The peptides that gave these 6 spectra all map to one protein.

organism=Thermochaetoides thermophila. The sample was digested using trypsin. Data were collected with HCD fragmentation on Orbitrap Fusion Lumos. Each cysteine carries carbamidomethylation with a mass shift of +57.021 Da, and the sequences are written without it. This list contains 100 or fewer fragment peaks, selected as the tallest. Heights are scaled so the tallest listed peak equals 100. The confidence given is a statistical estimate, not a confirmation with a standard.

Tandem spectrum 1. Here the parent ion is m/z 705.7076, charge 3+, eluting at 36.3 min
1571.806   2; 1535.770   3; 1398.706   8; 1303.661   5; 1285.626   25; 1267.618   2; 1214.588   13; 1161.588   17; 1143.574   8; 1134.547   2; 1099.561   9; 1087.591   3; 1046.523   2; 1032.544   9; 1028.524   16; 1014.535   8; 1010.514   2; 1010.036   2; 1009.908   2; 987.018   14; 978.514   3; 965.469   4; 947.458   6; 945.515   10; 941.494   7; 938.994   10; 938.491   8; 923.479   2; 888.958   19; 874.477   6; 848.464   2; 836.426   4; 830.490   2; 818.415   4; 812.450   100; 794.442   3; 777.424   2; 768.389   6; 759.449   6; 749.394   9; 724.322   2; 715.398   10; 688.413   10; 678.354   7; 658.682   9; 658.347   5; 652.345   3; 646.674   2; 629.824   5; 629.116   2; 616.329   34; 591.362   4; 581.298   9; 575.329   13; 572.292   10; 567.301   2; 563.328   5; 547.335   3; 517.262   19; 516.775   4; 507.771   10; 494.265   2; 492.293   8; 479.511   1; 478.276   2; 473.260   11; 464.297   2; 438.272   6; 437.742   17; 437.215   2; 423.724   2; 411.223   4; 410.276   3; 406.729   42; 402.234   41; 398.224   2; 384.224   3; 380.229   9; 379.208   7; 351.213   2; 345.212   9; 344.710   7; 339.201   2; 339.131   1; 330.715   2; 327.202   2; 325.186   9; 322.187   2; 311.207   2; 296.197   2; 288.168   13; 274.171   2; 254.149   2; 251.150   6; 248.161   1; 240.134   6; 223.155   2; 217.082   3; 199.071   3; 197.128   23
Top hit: AAPVGAIHLADASEPVVDGPTK
Assignment confidence: 0.99
Fragment ions: int PV = 197.128, int SE-18 = 199.071, int SE = 217.082, int IH-28 = 223.155, b3 = 240.134, y2 = 248.161, int IH = 251.150, int PVG = 254.149, int PVV = 296.197, a4 = 311.207, int AIH = 322.187, int APVG = 325.186, y3-18 = 327.202, b4 = 339.201, y3 = 345.212, int GAIH = 379.208, y4-18 = 384.224, y4 = 402.234, y8(2+) = 406.729, int PVVD = 411.223, int HLAD = 437.215, int PVGAI = 438.272, y5 = 517.262, int PVGAIH = 575.329, y6 = 616.329, y20(3+) = 658.347, y20(3+) 13C = 658.682, y7 = 715.398, y15(2+) = 768.389, y8-18 = 794.442, y8 = 812.450, b9 = 830.490, y18(2+) = 888.958, y9-18 = 923.479, y19(2+) = 938.491, y19(2+) 13C = 938.994, y9 = 941.494, y20-17(2+) = 978.514, y20(2+) = 987.018, y10-18 = 1010.514, y10 = 1028.524, b12 = 1087.591, y11 = 1099.561, y12 = 1214.588, y13-18 = 1267.618, y13 = 1285.626, b14 = 1303.661, y14 = 1398.706, y15 = 1535.770

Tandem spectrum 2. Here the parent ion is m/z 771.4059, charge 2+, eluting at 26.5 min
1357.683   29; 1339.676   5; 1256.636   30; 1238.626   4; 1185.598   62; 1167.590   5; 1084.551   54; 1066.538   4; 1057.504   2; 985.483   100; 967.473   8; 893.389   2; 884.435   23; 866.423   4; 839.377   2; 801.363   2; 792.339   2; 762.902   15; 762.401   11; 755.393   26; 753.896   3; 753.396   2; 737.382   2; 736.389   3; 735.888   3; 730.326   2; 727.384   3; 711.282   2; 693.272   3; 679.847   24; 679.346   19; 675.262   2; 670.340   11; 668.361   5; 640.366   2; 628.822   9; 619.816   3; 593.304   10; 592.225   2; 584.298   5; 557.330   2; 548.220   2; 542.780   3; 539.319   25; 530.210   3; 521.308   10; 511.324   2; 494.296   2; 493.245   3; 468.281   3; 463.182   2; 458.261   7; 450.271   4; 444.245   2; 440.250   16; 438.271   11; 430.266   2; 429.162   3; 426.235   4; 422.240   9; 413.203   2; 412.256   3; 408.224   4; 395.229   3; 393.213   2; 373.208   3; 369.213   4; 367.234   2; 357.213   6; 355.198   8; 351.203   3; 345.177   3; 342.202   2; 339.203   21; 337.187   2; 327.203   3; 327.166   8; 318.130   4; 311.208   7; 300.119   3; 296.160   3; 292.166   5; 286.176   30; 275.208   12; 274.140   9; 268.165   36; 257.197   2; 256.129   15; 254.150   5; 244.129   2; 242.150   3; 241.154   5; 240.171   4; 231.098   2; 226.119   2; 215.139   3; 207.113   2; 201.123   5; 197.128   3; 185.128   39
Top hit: ALTATVTESETYKK
Assignment confidence: 0.99
Fragment ions: b2 = 185.128, int LT-18 = 197.128, int TV = 201.123, int LT = 215.139, int TE = 231.098, int TAT-18 = 256.129, y2-18 = 257.197, b3-18 = 268.165, int TAT = 274.140, y2 = 275.208, b3 = 286.176, int YK = 292.166, int TES-18 = 300.119, int TES = 318.130, b4-18 = 339.203, b4 = 357.213, int TATV = 373.208, int TYK = 393.213, a5 = 430.266, y3 = 438.271, b5-18 = 440.250, b5 = 458.261, y8(2+) = 493.245, y4-18 = 521.308, y4 = 539.319, y9(2+) = 542.780, b6 = 557.330, y10-18(2+) = 584.298, y10(2+) = 593.304, y11-18(2+) = 619.816, y11(2+) = 628.822, b7-18 = 640.366, y5 = 668.361, y12-18(2+) = 670.340, y12(2+) = 679.346, y12(2+) 13C = 679.847, y13(2+) = 735.888, y13(2+) 13C = 736.389, y6-18 = 737.382, y6 = 755.393, precursor-18(2+) = 762.401, precursor-18(2+) 13C = 762.902, y7-18 = 866.423, y7 = 884.435, y8-18 = 967.473, y8 = 985.483, y9-18 = 1066.538, y9 = 1084.551, y10-18 = 1167.590, y10 = 1185.598, y11-18 = 1238.626, y11 = 1256.636, y12-18 = 1339.676, y12 = 1357.683

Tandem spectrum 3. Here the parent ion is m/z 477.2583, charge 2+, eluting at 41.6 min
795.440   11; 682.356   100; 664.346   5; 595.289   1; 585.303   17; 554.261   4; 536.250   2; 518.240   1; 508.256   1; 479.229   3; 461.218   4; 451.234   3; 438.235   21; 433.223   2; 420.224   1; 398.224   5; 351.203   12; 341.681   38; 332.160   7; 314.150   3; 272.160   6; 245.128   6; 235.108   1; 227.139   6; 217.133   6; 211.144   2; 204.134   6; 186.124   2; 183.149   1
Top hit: SALPFSFGK
Assignment confidence: 0.99
Fragment ions: int LP-28 = 183.149, y2-18 = 186.124, y2 = 204.134, int LP = 211.144, int PF-28 = 217.133, int FS = 235.108, int PF = 245.128, b3 = 272.160, int PFS-18 = 314.150, int PFS = 332.160, y6(2+) = 341.681, y3 = 351.203, y7(2+) = 398.224, y4-18 = 420.224, y4 = 438.235, int PFSF = 479.229, int PFSFG = 536.250, y5 = 585.303, y6-18 = 664.346, y6 = 682.356, y7 = 795.440

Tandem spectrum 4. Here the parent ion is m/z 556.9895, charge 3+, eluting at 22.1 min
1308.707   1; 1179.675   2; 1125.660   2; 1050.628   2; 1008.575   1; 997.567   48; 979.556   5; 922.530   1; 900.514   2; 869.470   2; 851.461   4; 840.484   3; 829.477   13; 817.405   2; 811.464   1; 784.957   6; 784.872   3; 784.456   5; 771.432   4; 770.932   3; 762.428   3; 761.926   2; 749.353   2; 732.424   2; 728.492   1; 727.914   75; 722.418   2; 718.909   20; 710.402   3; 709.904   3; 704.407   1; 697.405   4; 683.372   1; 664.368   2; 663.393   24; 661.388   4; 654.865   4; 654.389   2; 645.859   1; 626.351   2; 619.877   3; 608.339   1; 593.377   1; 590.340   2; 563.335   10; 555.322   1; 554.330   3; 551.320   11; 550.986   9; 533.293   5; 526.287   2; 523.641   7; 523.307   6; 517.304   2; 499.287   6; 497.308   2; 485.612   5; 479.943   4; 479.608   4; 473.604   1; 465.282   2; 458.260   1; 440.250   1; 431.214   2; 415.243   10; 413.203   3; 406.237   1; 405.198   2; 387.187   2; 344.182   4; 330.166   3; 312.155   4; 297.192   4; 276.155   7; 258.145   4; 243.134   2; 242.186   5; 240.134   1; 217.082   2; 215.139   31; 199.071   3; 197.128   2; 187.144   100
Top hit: TLESLKPAPAKKEEK
Assignment confidence: 0.99
Fragment ions: a2 = 187.144, b2-18 = 197.128, int ES-18 = 199.071, b2 = 215.139, int ES = 217.082, int APA = 240.134, int LK = 242.186, int LE = 243.134, y2-18 = 258.145, y2 = 276.155, int KPA = 297.192, int LES-18 = 312.155, int LES = 330.166, b3 = 344.182, y3-18 = 387.187, y3 = 405.198, y7-18(2+) = 406.237, b4-18 = 413.203, y7(2+) = 415.243, b4 = 431.214, int ESLK = 458.260, int PAPAK = 465.282, y13(3+) = 485.612, y9(2+) = 499.287, y14(3+) = 523.307, y14(3+) 13C = 523.641, b5-18 = 526.287, y4 = 533.293, precursor-18(3+) = 550.986, precursor-18(3+) 13C = 551.320, y10-18(2+) = 554.330, y10(2+) = 563.335, int PAPAKK = 593.377, y11(2+) = 619.877, y5 = 661.388, y12(2+) = 663.393, int PAKKEE = 683.372, b13(2+) = 697.405, y13-18(2+) = 718.909, y13(2+) = 727.914, y6 = 732.424, b14(2+) = 761.926, b14(2+) 13C = 762.428, y14(2+) = 784.456, y14(2+) 13C = 784.957, y7-18 = 811.464, y7 = 829.477, b8 = 840.484, y8 = 900.514, y9-18 = 979.556, y9 = 997.567, b10 = 1008.575, y10 = 1125.660

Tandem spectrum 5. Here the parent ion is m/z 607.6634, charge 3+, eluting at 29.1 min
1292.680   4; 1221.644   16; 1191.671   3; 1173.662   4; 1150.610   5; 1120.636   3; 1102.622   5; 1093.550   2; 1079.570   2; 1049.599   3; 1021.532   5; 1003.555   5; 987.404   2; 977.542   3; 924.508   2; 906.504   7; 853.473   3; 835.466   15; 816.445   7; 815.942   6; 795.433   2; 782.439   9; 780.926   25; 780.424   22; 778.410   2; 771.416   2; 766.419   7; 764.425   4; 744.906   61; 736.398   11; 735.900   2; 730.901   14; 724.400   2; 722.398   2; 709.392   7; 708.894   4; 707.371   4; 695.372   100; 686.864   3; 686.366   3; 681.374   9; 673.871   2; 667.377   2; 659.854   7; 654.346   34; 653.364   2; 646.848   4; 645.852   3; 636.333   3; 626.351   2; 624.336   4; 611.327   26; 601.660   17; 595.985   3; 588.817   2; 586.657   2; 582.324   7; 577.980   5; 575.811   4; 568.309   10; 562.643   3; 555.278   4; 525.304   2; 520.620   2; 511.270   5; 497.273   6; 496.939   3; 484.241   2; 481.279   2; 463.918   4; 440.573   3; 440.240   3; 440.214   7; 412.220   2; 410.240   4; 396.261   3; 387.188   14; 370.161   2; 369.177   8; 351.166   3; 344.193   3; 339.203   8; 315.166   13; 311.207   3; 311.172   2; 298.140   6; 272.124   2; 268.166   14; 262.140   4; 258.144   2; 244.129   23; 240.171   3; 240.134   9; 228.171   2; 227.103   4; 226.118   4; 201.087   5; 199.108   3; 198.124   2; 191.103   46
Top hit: KEEPAVKPEAAAPAVAATA
Assignment confidence: 0.99
Fragment ions: y2 = 191.103, int EP-28 = 199.108, int EA = 201.087, int EP = 227.103, int VK = 228.171, b2-18 = 240.134, y3-18 = 244.129, b2 = 258.144, y3 = 262.140, int PAV = 268.166, int EAA = 272.124, int EPA = 298.140, int AAAP = 311.172, y4-18 = 315.166, int APAV = 339.203, b3-18 = 369.177, b3-17 = 370.161, b3 = 387.188, int PAVK = 396.261, int PAVAA = 410.240, int PEAAA = 440.214, b4 = 484.241, b5 = 555.278, b11(2+) = 575.811, y7-18 = 582.324, precursor-18(3+) = 601.660, b12(2+) = 611.327, a6 = 626.351, b6-18 = 636.333, y8-18 = 653.364, b6 = 654.346, b13(2+) = 659.854, b14-18(2+) = 686.366, b14-17(2+) = 686.864, b14(2+) = 695.372, y16-18(2+) = 708.894, y16-17(2+) = 709.392, y9-18 = 724.400, b15-18(2+) = 735.900, b15-17(2+) = 736.398, b15(2+) = 744.906, b7-18 = 764.425, b16-18(2+) = 771.416, b16(2+) = 780.424, b16(2+) 13C = 780.926, b7 = 782.439, y10-18 = 795.433, b17(2+) = 815.942, b17(2+) 13C = 816.445, y12-18 = 1021.532, b10 = 1079.570, b11 = 1150.610, b12 = 1221.644

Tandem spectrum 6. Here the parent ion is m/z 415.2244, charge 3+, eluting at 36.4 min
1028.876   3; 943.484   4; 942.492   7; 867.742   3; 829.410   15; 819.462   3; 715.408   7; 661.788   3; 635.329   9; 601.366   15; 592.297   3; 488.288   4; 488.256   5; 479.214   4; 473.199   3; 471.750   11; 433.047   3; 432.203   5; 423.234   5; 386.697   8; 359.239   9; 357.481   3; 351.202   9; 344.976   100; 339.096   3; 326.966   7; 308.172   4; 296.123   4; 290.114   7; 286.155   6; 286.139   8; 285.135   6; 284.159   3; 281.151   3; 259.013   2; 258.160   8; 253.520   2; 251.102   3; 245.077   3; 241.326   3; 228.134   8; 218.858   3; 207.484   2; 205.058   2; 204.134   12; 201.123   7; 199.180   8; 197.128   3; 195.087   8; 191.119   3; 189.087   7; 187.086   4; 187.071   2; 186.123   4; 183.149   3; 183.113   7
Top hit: TSILGHFHFGK
Assignment confidence: 0.99
Fragment ions: y2-18 = 186.123, b2 = 189.087, y2 = 204.134, b3-18 = 284.159, int LGH = 308.172, y3 = 351.202, y6(2+) = 386.697, int FHF = 432.203, y8(2+) = 471.750, int GHFH = 479.214, y4 = 488.256, y5 = 635.329, y7 = 829.410, y8 = 942.492

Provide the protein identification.
Meiotic expression up-regulated protein 6 PH domain-containing protein (CTHT_0073550, G0SHV9, Chaetomium thermophilum).

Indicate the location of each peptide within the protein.
AAPVGAIHLADASEPVVDGPTK (146-167), ALTATVTESETYKK (203-216), TLESLKPAPAKKEEK (217-231), TSILGHFHFGK (380-390), SALPFSFGK (467-475), KEEPAVKPEAAAPAVAATA (560-578).

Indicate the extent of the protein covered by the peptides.
The coverage comes to 90 of 578 residues, or 16%.